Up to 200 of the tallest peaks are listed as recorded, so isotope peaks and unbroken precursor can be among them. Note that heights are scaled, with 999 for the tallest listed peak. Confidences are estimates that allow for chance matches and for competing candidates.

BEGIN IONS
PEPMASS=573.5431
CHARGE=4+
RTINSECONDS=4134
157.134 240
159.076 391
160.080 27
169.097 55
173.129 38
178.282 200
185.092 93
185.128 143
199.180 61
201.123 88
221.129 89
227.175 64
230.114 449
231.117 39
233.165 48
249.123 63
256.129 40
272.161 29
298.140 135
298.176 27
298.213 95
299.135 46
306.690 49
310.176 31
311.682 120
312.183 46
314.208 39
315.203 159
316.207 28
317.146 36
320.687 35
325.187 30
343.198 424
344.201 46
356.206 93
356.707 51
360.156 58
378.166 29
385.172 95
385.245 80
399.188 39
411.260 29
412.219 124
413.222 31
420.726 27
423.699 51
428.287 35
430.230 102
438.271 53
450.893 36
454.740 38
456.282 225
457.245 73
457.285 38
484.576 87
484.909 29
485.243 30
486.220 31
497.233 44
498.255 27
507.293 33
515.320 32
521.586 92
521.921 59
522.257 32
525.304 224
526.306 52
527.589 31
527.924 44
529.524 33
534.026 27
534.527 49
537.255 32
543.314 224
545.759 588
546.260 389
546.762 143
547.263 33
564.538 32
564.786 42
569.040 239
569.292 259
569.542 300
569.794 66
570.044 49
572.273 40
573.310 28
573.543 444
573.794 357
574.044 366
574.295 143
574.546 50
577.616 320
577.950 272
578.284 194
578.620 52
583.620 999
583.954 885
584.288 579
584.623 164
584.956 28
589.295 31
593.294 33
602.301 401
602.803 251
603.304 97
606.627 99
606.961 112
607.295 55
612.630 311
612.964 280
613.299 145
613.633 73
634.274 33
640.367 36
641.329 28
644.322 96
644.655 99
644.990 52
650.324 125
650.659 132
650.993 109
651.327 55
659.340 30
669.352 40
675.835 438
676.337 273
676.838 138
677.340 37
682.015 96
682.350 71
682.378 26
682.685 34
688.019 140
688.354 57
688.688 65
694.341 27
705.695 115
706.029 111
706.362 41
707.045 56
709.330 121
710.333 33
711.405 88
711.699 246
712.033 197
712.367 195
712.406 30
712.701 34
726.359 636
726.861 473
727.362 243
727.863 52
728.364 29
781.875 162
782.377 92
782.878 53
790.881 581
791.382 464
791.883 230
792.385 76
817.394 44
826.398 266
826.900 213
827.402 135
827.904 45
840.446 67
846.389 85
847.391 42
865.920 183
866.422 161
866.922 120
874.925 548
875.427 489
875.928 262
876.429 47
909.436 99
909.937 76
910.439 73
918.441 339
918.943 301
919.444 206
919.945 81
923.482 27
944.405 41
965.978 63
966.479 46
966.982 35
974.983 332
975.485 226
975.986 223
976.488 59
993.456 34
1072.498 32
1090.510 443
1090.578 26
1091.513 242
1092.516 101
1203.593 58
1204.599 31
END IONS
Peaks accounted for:
310.176: y2 +YK
457.245: y3 +F
709.330: y5 +HD
846.389: y6 +H
423.699: y6^2+
993.456: y7 +F
497.233: y7^2+
1090.510: y8 +P
545.759: y8^2+
1203.593: y9 +L
602.301: y9^2+
675.835: y10^2+ +F
450.893: y10^3+
726.359: y11^2+ +T
484.576: y11^3+
790.881: y12^2+ +E
527.589: y12^3+
826.398: y13^2+ +A
874.925: y14^2+ +P
583.620: y14^3+
918.441: y15^2+ +S
612.630: y15^3+
974.983: y16^2+ +L
650.324: y16^3+
688.019: y17^3+ +I
711.699: y18^3+ +A
534.026: y18^4+
159.076: b2 +SA
230.114: b3 +A
343.198: b4 +I
456.282: b5 +L
543.314: b6 +S
640.367: b7 +P
711.405: b8 +A
840.446: b9 +E
1072.498: y8-18
593.294: y9-18^2+
781.875: y12-18^2+
817.394: y13-18^2+
865.920: y14-18^2+
909.436: y15-18^2+
965.978: y16-18^2+
325.187: b4-18
438.271: b5-18
525.304: b6-18
923.482: b10-18
315.203: a4
428.287: a5
515.320: a6
569.040: p-18^4+
569.292: p-17^4+
573.543: p^4+
157.134: AI-28 internal
169.097: PA internal
173.129: LS-28 internal
185.092: SP internal
185.128: AI internal
199.180: IL-28 internal
201.123: LS internal
221.129: TF-28 internal
227.175: IL internal
249.123: TF internal
256.129: SPA internal
298.140: PAE internal
298.176: LSP internal
298.213: AIL internal
314.208: ILS internal
360.156: ETF-18 internal
378.166: ETF internal
385.172: SPAE internal
385.245: AILS internal
399.188: PAET internal
411.260: ILSP internal
634.274: PFHHD internal
659.340: PAETFL internal
160.080: b2 M+1
231.117: b3 M+1
316.207: a4 M+1
344.201: b4 M+1
457.285: b5 M+1
484.909: y11^3+ M+1
485.243: y11^3+ M+2
526.306: b6-18 M+1
527.924: y12^3+ M+1
546.260: y8^2+ M+1
546.762: y8^2+ M+2
547.263: y8^2+ M+3
569.542: p-17^4+ M+1
569.794: p-17^4+ M+2
570.044: p-17^4+ M+3
573.794: p^4+ M+1
574.044: p^4+ M+2
574.295: p^4+ M+3
583.954: y14^3+ M+1
584.288: y14^3+ M+2
584.623: y14^3+ M+3
602.803: y9^2+ M+1
603.304: y9^2+ M+2
612.964: y15^3+ M+1
613.299: y15^3+ M+2
613.633: y15^3+ M+3
650.659: y16^3+ M+1
650.993: y16^3+ M+2
651.327: y16^3+ M+3
676.337: y10^2+ M+1
676.838: y10^2+ M+2
677.340: y10^2+ M+3
688.354: y17^3+ M+1
688.688: y17^3+ M+2
710.333: y5 M+1
712.033: y18^3+ M+1
712.367: y18^3+ M+2
712.701: y18^3+ M+3
726.861: y11^2+ M+1
727.362: y11^2+ M+2
727.863: y11^2+ M+3
782.377: y12-18^2+ M+1
782.878: y12-18^2+ M+2
791.382: y12^2+ M+1
791.883: y12^2+ M+2
792.385: y12^2+ M+3
826.900: y13^2+ M+1
827.402: y13^2+ M+2
827.904: y13^2+ M+3
847.391: y6 M+1
866.422: y14-18^2+ M+1
866.922: y14-18^2+ M+2
875.427: y14^2+ M+1
875.928: y14^2+ M+2
876.429: y14^2+ M+3
909.937: y15-18^2+ M+1
910.439: y15-18^2+ M+2
918.943: y15^2+ M+1
919.444: y15^2+ M+2
919.945: y15^2+ M+3
966.479: y16-18^2+ M+1
966.982: y16-18^2+ M+2
975.485: y16^2+ M+1
975.986: y16^2+ M+2
976.488: y16^2+ M+3
1091.513: y8 M+1
1092.516: y8 M+2
1204.599: y9 M+1
Likeliest peptide: SAAILSPAETFLPFHHDFYK 0.99
Chemical formula: C110H155N25O29; Precursor error: +0.5 ppm; Explained intensity: 86%; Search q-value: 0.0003; Protein: Uncharacterized carboxylesterase nap (nap, P96688); Position in protein: 149-168; Measured neutral mass: 2290.143 Da

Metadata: The sample was sourced from Bacillus subtilis subsp. subtilis str. 168. Recorded for this sample: strain: 168; material: cells, soluble proteome; treatment: in-cell crosslinking with DSSO; extract: crosslinked peptides enriched by cation exchange and size exclusion chromatography. The digesting enzyme was trypsin. Instrument: Orbitrap Fusion Lumos.